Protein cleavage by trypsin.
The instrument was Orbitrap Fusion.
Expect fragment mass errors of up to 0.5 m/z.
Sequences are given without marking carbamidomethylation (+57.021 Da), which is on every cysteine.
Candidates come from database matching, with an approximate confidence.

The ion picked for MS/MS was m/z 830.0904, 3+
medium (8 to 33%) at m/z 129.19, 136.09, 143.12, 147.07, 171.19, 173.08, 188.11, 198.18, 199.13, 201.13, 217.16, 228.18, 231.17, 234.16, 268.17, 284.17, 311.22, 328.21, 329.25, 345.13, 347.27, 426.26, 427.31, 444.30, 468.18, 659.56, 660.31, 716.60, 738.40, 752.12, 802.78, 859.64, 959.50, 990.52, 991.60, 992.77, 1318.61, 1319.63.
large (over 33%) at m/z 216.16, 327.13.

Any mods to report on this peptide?
No.

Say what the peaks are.
216.16 is b(2) | 327.13 is b(3)-H2O | 345.13 is b(3) | 188.11 is a(2) | 234.16 is y(2) | 198.18 is b(2)-H2O | 802.78 is y(15)(2+) | 1318.61 is y(12) | 990.52 is y(8) | 1319.63 is y(12)+i | 991.60 is y(8)+i | 129.19 is y(1)-H2O | 716.60 is y(13)(2+) | 444.30 is b(4) or y(4)-H2O | 347.27 is y(3) | 147.07 is y(1) | 426.26 is b(4)-H2O | 752.12 is y(14)(2+) | 173.08 is b(3)(2+) | 660.31 is y(12)(2+) | 738.40 is y(6)

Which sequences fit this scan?
NTEVQSIITALGTGIHDEFDISK (high, 99%)